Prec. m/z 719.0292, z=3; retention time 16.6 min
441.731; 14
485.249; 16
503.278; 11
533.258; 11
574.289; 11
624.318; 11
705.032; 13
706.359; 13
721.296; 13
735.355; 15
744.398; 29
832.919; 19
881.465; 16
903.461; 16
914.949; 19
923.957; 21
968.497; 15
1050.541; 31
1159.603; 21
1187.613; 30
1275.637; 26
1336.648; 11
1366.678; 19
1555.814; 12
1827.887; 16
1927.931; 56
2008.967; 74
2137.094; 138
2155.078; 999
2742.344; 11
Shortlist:
1. NLASRPYTFHSHGITYYK	90%
PTMs: none; Elemental formula: C100H143N27O27; Theoretical neutral mass: 2154.0647 Da; Intensity explained: 81%; Cleavages seen: 8 of 17; Neutral mass: 2154.066 Da; Order not fixed by the main ion series: N1-L2, A3-T8, G13-I14, T15-Y17
Assigned peaks: 2155.078 (prec), 2008.967 (b17), 1927.931 (y16), 1050.541 (b9), 1187.613 (b10), 744.398 (y6), 1159.603 (a10), 832.919 (b15-H2O++), 914.949 (b16-NH3++), 903.461 (b8), 881.465 (y7), 1827.887 (b16-H2O), 968.497 (y8), 706.359 (b12++), 574.289 (y4), 1336.648 (y11-NH3)

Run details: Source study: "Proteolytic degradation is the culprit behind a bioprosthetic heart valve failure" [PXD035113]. Species of origin: Homo sapiens. Digestion enzyme: trypsin. Instrument | maXis.